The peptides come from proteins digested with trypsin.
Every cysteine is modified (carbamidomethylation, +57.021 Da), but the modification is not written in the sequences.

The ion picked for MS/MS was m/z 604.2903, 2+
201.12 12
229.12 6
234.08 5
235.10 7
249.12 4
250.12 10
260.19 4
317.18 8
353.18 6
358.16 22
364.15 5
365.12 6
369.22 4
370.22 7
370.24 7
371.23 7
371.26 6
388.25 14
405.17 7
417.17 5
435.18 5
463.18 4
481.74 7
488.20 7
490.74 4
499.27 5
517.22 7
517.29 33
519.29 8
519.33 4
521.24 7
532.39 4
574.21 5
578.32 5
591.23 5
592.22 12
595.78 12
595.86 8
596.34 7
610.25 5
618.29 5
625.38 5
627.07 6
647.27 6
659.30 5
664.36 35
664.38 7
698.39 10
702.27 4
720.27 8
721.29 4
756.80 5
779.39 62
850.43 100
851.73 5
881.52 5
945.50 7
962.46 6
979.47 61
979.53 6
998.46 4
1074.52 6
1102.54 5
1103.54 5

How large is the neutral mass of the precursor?
Applying (m/z − 1.00728) × 2 yields 1206.566 Da.

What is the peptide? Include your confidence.
DIEADFEQLK
Conf.: 99%
Competing matches: nothing close

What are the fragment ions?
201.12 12 ?
229.12 6 b2
234.08 5 ?
235.10 7 ?
249.12 4 ?
250.12 10 ?
260.19 4 y2
317.18 8 ?
353.18 6 ?
358.16 22 b3
364.15 5 ?
365.12 6 ?
369.22 4 ?
370.22 7 ?
370.24 7 y3-18
371.23 7 y3-17
371.26 6 ?
388.25 14 y3
405.17 7 FEQ internal
417.17 5 ?
435.18 5 ?
463.18 4 EADF internal
481.74 7 ?
488.20 7 ?
490.74 4 ?
499.27 5 y4-18
517.22 7 ?
517.29 33 y4
519.29 8 ?
519.33 4 ?
521.24 7 ?
532.39 4 ?
574.21 5 ?
578.32 5 ?
591.23 5 ?
592.22 12 ?
595.78 12 precursor-17^2+
595.86 8 ?
596.34 7 ?
610.25 5 ?
618.29 5 ?
625.38 5 ?
627.07 6 ?
647.27 6 ?
659.30 5 ?
664.36 35 y5
664.38 7 ?
698.39 10 ?
702.27 4 ?
720.27 8 ?
721.29 4 ?
756.80 5 ?
779.39 62 y6
850.43 100 y7
851.73 5 ?
881.52 5 ?
945.50 7 ?
962.46 6 y8-17
979.47 61 y8
979.53 6 ?
998.46 4 ?
1074.52 6 y9-18
1102.54 5 ?
1103.54 5 ?

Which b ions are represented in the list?
b2 and b3.

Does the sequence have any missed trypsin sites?
None present.

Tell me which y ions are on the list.
y2, y3, y4, y5, y6, y7 and y8.